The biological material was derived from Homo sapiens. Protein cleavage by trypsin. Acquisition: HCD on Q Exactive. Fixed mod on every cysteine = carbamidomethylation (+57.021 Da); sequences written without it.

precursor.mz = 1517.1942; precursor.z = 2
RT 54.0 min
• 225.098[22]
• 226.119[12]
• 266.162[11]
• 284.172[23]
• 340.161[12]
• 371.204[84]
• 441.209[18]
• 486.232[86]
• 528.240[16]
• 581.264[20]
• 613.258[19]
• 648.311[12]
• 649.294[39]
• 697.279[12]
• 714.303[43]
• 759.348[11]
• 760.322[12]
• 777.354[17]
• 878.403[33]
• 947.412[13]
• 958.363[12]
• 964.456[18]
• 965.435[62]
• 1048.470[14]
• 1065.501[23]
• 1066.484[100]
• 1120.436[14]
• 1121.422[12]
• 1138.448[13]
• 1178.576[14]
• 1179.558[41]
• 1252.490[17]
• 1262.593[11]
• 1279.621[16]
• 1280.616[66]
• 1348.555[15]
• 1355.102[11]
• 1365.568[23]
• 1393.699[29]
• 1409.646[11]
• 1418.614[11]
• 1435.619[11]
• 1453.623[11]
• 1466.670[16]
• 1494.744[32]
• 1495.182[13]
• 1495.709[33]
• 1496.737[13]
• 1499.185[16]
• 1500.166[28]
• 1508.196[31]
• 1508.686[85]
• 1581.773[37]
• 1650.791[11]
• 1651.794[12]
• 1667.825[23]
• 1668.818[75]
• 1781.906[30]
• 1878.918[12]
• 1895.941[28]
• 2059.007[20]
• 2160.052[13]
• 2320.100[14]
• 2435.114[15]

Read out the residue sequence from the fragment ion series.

Precursor (2+) at m/z 1517.1942: neutral mass 3032.374 Da.

The y series goes from the C-terminus, and its starting value is water plus a proton (19.018):
y2 284.172: +265.154 = a gap that fits H + K (order open)
y3 371.204: +87.032 = S
y4 486.232: +115.028 = a mass that would fit D
y5 649.294: +163.062 = Y
y6 777.354: +128.060 = Q
y7 878.403: +101.049 = T
y8 965.435: +87.032 = S
y9 1066.484: +101.049 = T
y10 1179.558: +113.074 = L/I
y11 1280.616: +101.058 = T
y12 1393.699: +113.083 = L/I
y13 1494.744: +101.045 = T
y14 1581.773: +87.029 = S
y15 1668.818: +87.045 = S
y16 1781.906: +113.088 = L/I
y17 1895.941: +114.035 = N
y18 2059.007: +163.066 = Y
y19 2160.052: +101.045 = T
y20 2320.100: +160.048 = C(+57.02)
y21 2435.114: +115.014 = D
Step from the last y ion to MH+: 598.27 = a stretch of undetermined residues

The b series goes from the N-terminus, and its starting value is a proton (1.007):
b? 441.209: +440.202 = a stretch of undetermined residues
b? 528.240: +87.031 = S
b? 714.303: +186.063 = a gap that fits W, or A + D, or E + G (order open)
b? 1138.448: +424.145 = a stretch of undetermined residues
b? 1252.490: +114.042 = N
b? 1365.568: +113.078 = L/I

From b 528.240, y 2435.114 and the neutral mass: 71.03 = A

Together the steps give [440.202 Da]SADCTYNLSSTLTLTSTQY[115.028 Da]S[265.154 Da], with each open stretch written as its mass. Read L as L or I.

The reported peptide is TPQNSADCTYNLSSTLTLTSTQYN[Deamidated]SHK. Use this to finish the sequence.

TPQN weighs 440.202, for the gap of 440.202.
N[Deamidated] weighs 115.027, for the gap of 115.028.
HK weighs 265.154, for the gap of 265.154.
Its calculated mass is 3032.367 Da, and the precursor gives 3032.374.

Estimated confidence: 99%
Annotated peaks:
  284.172 y2+
  371.204 y3+
  486.232 y4+
  649.294 y5+
  777.354 y6+
  878.403 y7+
  965.435 y8+
  1066.484 y9+
  1179.558 y10+
  1280.616 y11+
  1393.699 y12+
  1494.744 y13+
  1581.773 y14+
  1668.818 y15+
  1781.906 y16+
  1895.941 y17+
  2059.007 y18+
  2160.052 y19+
  2320.100 y20+
  2435.114 y21+
  1466.670 y26++
  441.209 b4+
  528.240 b5+
  714.303 b7+
  1138.448 b10+
  1252.490 b11+
  1365.568 b12+
  266.162 y2-H2O+
  759.348 y6-H2O+
  760.322 y6-NH3+
  1048.470 y9-H2O+
  1262.593 y11-H2O+
  1650.791 y15-H2O+
  1651.794 y15-NH3+
  1878.918 y17-NH3+
  581.264 b6-H2O+
  697.279 b7-NH3+
  958.363 b9-NH3+
  1120.436 b10-H2O+
  1121.422 b10-NH3+
  1348.555 b12-NH3+
  1435.619 b26-NH3++
  1508.196 prec-H2O++
  1508.686 prec-NH3++
  225.098 int. SH
  226.119 int. PQ
  340.161 int. PQN
  613.258 int. PQNSAD